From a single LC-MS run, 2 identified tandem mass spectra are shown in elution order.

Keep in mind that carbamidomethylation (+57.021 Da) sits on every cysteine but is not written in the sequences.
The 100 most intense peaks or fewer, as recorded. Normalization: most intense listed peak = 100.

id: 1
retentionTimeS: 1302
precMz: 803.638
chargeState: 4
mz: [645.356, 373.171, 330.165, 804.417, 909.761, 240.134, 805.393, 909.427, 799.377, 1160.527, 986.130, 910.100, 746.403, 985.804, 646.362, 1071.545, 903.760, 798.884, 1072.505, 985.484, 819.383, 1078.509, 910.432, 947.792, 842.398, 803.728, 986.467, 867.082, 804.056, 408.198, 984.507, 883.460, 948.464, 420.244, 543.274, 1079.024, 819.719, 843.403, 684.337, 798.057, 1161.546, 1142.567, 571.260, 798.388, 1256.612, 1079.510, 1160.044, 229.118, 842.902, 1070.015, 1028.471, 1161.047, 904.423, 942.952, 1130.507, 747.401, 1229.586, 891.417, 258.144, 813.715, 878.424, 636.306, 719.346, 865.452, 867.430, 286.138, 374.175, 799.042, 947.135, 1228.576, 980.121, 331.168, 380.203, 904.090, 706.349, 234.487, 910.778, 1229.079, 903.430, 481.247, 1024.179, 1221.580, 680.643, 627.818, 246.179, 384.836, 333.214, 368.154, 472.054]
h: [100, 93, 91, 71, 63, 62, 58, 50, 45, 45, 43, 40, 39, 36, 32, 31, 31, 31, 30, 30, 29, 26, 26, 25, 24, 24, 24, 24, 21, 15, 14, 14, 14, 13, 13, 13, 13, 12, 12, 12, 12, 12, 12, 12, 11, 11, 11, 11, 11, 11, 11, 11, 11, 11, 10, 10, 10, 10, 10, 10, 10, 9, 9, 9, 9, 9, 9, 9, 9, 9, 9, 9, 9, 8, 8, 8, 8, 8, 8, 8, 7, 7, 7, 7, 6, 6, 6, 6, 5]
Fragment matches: 229.12: internal ID, 240.13: b2-H2O, 246.18: y2, 258.14: b2, 286.14: internal DLG, 333.21: y3, 373.17: b3, 374.18: b3 M+1, 420.24: y4, 543.27: b5, 645.36: y6, 646.36: y6 M+1, 684.34: y13-NH3++, 719.35: y21+++, 746.40: y7, 747.40: y7 M+1, 798.88: y15++, 799.38: prec-NH3++++, 819.38: y23+++, 819.72: y23+++ M+1, 842.40: y16++, 842.90: y16++ M+1, 843.40: y16++ M+2, 865.45: y8-H2O, 883.46: y8, 909.43: y27+++, 909.76: y27+++ M+1, 910.10: y27+++ M+2, 910.43: y27+++ M+3, 947.14: y28+++, 984.51: y9, 1070.02: y21-NH3++, 1071.55: y10, 1078.51: y21++, 1142.57: y11, 1160.04: y22++, 1228.58: y23++, 1229.08: y23++ M+1, 1229.59: y23++ M+2, 1256.61: y12
First choice: (carb)-TIDLGAAAHYTGDKASPDQNASTHTPQSSVK (near certain, 99%)

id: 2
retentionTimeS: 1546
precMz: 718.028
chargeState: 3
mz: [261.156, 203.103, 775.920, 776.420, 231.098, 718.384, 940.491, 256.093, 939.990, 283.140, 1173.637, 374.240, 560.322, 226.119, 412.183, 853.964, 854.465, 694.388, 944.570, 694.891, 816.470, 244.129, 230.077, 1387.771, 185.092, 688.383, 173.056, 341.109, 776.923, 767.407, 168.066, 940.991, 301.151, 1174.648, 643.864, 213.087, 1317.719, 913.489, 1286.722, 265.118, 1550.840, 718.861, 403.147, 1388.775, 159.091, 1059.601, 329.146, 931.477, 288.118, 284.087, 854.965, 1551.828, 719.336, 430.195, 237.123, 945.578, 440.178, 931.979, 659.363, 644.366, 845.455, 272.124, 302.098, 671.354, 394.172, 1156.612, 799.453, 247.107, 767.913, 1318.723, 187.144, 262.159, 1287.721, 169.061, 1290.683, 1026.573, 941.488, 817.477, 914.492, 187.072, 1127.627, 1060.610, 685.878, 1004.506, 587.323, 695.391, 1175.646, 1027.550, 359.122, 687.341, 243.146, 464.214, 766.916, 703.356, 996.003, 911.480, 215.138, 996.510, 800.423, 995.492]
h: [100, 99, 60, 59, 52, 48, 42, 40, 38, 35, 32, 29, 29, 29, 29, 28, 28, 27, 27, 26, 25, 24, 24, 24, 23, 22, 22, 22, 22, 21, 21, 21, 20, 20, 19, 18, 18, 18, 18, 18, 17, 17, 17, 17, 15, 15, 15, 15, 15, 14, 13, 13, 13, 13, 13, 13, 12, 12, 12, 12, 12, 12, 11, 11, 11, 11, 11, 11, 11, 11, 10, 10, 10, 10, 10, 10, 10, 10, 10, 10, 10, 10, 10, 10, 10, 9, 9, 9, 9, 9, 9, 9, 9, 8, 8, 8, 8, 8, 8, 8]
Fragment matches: 159.09: immonium W, 169.06: internal EG-H2O, 173.06: internal GD, 187.07: internal EG, 187.14: internal TL-CO, 215.14: internal TL, 230.08: internal ND, 237.12: internal YT-CO, 243.15: y2-H2O, 244.13: y2-NH3, 247.11: internal YT-H2O, 256.09: b2-H2O, 261.16: y2, 262.16: y2 M+1, 265.12: internal YT, 272.12: internal DGV, 284.09: internal EGD-H2O, 302.10: internal EGD, 329.15: internal GDGV, 359.12: internal EGDG, 374.24: y3, 560.32: y4, 587.32: y9++, 643.86: y10++, 644.37: y10++ M+1, 671.35: y5-NH3, 685.88: y11-NH3++, 688.38: y5, 694.39: y11++, 694.89: y11++ M+1, 695.39: y11++ M+2, 766.92: y12-H2O++, 767.41: y12-NH3++, 767.91: y12-NH3++ M+1, 775.92: y12++, 776.42: y12++ M+1, 776.92: y12++ M+2, 799.45: y6-NH3, 816.47: y6, 817.48: y6 M+1, 845.46: y14-NH3++, 853.96: y14++, 854.47: y14++ M+1, 854.97: y14++ M+2, 911.48: y15++, 931.48: y16-NH3++, 931.98: y16-NH3++ M+1, 939.99: y16++, 940.49: y16++ M+1, 940.99: y16++ M+2, 941.49: y16++ M+3, 944.57: y7, 945.58: y7 M+1, 1004.51: y17++, 1059.60: y8, 1060.61: y8 M+1, 1156.61: y9-NH3, 1173.64: y9, 1174.65: y9 M+1, 1175.65: y9 M+2, 1286.72: y10, 1287.72: y10 M+1, 1387.77: y11, 1388.78: y11 M+1, 1550.84: y12
First choice: (carb)-TEGDGVYTLNDKKQWINK (near certain, 99%)

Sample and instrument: Organism(s): Homo sapiens. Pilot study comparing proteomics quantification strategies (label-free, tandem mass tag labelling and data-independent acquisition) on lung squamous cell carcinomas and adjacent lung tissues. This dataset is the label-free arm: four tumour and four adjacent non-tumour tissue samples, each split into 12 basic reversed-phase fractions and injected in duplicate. The sample: material: lung tissue; clinical group: lung squamous cell carcinoma tumor; method: label-free LC-MS/MS, Q Exactive, basic reversed-phase fractionation; fraction: bRPLC fraction 02. The protease here was trypsin. Fragmentation: HCD.